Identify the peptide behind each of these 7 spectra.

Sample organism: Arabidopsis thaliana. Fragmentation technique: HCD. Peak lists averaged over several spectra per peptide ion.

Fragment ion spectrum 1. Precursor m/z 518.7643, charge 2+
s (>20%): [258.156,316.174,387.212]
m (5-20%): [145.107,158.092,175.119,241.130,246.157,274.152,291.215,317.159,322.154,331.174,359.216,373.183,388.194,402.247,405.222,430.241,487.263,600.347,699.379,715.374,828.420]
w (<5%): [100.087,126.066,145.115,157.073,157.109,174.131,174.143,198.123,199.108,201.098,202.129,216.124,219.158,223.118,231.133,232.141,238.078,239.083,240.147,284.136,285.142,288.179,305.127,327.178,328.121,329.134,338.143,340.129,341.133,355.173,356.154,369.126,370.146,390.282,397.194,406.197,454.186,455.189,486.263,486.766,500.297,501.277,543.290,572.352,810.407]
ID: [iTRAQ4plex]-EGVGLN[Deamidated]M[Oxidation]R
Certainty: high, 99%
Alternative assignments: nothing close
Peak annotations: y1 = 175.12 | y2 = 322.15 | b1 = 274.15 | b2 = 331.17 | b3 = 430.24 | b4 = 487.26 | b5 = 600.35 | b6 = 715.37 | y1-H2O = 157.11 | y1-NH3 = 158.09 | y2-CH4SO = 258.16 | y2-NH3 = 305.13 | y3-CH4SO = 373.18 | y4-CH4SO = 486.26 | y5-CH4SO = 543.29 | y7-CH4SO = 699.38 | a1 = 246.16 | a3 = 402.25 | a5 = 572.35 | precursor-CH4SO 2+ = 486.77 | cleaved tag = 145.11

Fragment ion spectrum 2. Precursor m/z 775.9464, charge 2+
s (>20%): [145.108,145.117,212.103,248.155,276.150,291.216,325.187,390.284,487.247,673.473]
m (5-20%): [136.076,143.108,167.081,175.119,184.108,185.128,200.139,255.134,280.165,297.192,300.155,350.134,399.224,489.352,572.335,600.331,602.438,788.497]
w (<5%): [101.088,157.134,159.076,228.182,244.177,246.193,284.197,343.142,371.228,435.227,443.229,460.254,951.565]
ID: [iTRAQ4plex]-MPNIYN[Deamidated]ALVVK[iTRAQ4plex]
Certainty: high, 99%
Alternative assignments: nothing close
Peak annotations: y1 = 291.22 | y2 = 390.28 | y3 = 489.35 | y4 = 602.44 | y5 = 673.47 | y6 = 788.50 | y7 = 951.57 | b1 = 276.15 | b3 = 487.25 | b4 = 600.33 | a1 = 248.16 | a4 = 572.34 | AL-CO internal = 157.13 | PN-CO internal = 184.11 | AL internal = 185.13 | PN internal = 212.10 | ALV internal = 284.20 | N[Deamidated]AL internal = 300.16 | PNI internal = 325.19 | YN[Deamidated]A internal = 350.13 | N[Deamidated]ALV internal = 399.22 | Imm-Y = 136.08 | cleaved tag = 145.11

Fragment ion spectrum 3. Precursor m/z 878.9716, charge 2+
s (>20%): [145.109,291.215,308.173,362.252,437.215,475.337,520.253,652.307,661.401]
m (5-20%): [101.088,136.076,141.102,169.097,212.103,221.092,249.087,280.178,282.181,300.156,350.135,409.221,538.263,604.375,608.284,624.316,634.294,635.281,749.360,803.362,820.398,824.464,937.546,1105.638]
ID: [iTRAQ4plex]-YETNPALYGELAK[iTRAQ4plex]
Certainty: high, 99%
Alternative assignments: nothing close
Peak annotations: y1 = 291.22 | y2 = 362.25 | y3 = 475.34 | y4 = 604.38 | y5 = 661.40 | y6 = 824.46 | y7 = 937.55 | y9 = 1105.64 | b1 = 308.17 | b2 = 437.22 | b3 = 538.26 | b4 = 652.31 | b5 = 749.36 | b6 = 820.40 | b3-H2O = 520.25 | b4-H2O = 634.29 | b4-NH3 = 635.28 | b6-NH3 = 803.36 | a1 = 280.18 | a2 = 409.22 | a4 = 624.32 | PA-CO internal = 141.10 | PA internal = 169.10 | NP internal = 212.10 | YG internal = 221.09 | PAL internal = 282.18 | GEL internal = 300.16 | YGE internal = 350.14 | Imm-Y = 136.08 | cleaved tag = 145.11

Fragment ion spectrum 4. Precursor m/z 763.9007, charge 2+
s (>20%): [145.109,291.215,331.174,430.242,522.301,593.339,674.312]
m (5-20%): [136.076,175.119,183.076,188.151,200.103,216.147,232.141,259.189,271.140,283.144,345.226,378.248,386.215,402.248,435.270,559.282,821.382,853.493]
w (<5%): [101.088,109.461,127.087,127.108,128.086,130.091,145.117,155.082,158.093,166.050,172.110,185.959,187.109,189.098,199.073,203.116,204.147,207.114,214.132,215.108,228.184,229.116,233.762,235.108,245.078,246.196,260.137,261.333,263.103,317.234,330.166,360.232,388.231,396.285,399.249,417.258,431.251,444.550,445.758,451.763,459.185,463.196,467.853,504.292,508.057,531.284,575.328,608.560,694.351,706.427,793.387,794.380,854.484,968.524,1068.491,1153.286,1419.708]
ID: [iTRAQ4plex]-ADVEDFLASGSK[iTRAQ4plex]
Certainty: high, 99%
Alternative assignments: nothing close
Peak annotations: y1 = 291.22 | y2 = 378.25 | y3 = 435.27 | y4 = 522.30 | y5 = 593.34 | y6 = 706.43 | y7 = 853.49 | y8 = 968.52 | b1 = 216.15 | b2 = 331.17 | b3 = 430.24 | b4 = 559.28 | b5 = 674.31 | b6 = 821.38 | y2-H2O = 360.23 | y3-H2O = 417.26 | y4-H2O = 504.29 | y5-H2O = 575.33 | a1 = 188.15 | a3 = 402.25 | a4 = 531.28 | a6 = 793.39 | VE internal = 229.12 | DF-CO internal = 235.11 | ED internal = 245.08 | DF internal = 263.10 | cleaved tag = 145.11 | b3 iso1 = 431.25 | a6 iso1 = 794.38 | y7 iso1 = 854.48

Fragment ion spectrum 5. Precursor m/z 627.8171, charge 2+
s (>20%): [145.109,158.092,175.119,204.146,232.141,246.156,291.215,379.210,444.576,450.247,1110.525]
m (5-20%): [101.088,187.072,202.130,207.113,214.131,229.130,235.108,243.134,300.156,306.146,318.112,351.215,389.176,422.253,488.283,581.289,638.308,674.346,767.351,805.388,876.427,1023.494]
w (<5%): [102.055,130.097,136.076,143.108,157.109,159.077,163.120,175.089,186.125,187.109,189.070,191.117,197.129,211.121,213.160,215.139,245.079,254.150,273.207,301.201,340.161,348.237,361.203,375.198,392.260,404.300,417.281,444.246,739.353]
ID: [iTRAQ4plex]-SFAMGELEAR
Certainty: high, 99%
Alternative assignments: nothing close
Peak annotations: y1 = 175.12 | y2 = 246.16 | y3 = 375.20 | y4 = 488.28 | y6 = 674.35 | y7 = 805.39 | y8 = 876.43 | y9 = 1023.49 | b1 = 232.14 | b2 = 379.21 | b3 = 450.25 | b4 = 581.29 | b5 = 638.31 | b6 = 767.35 | y1-H2O = 157.11 | y1-NH3 = 158.09 | y2-NH3 = 229.13 | b2-H2O = 361.20 | a1 = 204.15 | a2 = 351.22 | a3 = 422.25 | a6 = 739.35 | GE-CO internal = 159.08 | GE internal = 187.07 | MG internal = 189.07 | EL-CO internal = 215.14 | EL internal = 243.13 | GEL internal = 300.16 | MGE internal = 318.11 | Imm-E = 102.06 | cleaved tag = 145.11

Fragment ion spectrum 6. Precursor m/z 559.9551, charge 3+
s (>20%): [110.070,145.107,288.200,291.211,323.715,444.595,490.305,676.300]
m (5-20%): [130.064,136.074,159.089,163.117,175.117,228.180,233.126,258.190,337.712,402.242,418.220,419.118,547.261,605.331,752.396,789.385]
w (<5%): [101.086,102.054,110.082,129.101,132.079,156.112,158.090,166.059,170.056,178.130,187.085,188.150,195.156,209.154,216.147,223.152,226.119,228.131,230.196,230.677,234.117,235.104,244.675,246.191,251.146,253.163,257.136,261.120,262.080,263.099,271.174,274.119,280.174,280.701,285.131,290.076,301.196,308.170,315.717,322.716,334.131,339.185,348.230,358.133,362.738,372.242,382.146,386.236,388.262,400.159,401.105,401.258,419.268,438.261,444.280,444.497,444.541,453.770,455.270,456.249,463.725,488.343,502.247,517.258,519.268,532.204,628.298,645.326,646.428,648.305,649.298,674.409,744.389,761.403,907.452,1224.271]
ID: [iTRAQ4plex]-LC[Carbamidomethyl]EELHFDAQK[iTRAQ4plex]
Certainty: high, 99%
Alternative assignments: nothing close
Peak annotations: y1 = 291.21 | y2 = 419.27 | y3 = 490.31 | y4 = 605.33 | y5 = 752.40 | b1 = 258.19 | b2 = 418.22 | b3 = 547.26 | b4 = 676.30 | b5 = 789.39 | b6 2+ = 463.73 | y2-H2O = 401.26 | y2-NH3 = 402.24 | a1 = 230.20 | a3 = 519.27 | a4 = 648.31 | LH-CO internal = 223.15 | FD-CO internal = 235.10 | LH internal = 251.15 | HF-CO internal = 257.14 | C[Carbamidomethyl]E-CO internal = 262.08 | FD internal = 263.10 | HF internal = 285.13 | C[Carbamidomethyl]E internal = 290.08 | FDA internal = 334.13 | HFD internal = 400.16 | C[Carbamidomethyl]EE-H2O internal = 401.11 | C[Carbamidomethyl]EE internal = 419.12 | C[Carbamidomethyl]EEL internal = 532.20 | Imm-E = 102.05 | Imm-H = 110.07 | cleaved tag = 145.11 | a4 iso1 = 649.30

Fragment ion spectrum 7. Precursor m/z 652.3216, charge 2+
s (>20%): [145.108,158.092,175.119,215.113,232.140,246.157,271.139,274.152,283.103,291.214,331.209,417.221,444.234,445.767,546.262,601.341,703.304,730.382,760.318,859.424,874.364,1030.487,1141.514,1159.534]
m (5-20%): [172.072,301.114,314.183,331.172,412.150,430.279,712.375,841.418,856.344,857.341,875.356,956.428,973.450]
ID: [iTRAQ4plex]-EGNEEGNVVGR
Certainty: high, 99%
Alternative assignments: nothing close
Peak annotations: y1 = 175.12 | y2 = 232.14 | y3 = 331.21 | y4 = 430.28 | y6 = 601.34 | y7 = 730.38 | y8 = 859.42 | y10 = 1030.49 | b1 = 274.15 | b2 = 331.17 | b5 = 703.30 | b6 = 760.32 | b7 = 874.36 | y1-NH3 = 158.09 | y2-NH3 = 215.11 | y3-NH3 = 314.18 | y7-H2O = 712.38 | y8-H2O = 841.42 | b7-H2O = 856.34 | b7-NH3 = 857.34 | a1 = 246.16 | a3 = 417.22 | GN internal = 172.07 | GNV internal = 271.14 | GNE-H2O internal = 283.10 | GNE internal = 301.11 | cleaved tag = 145.11 | b7 iso1 = 875.36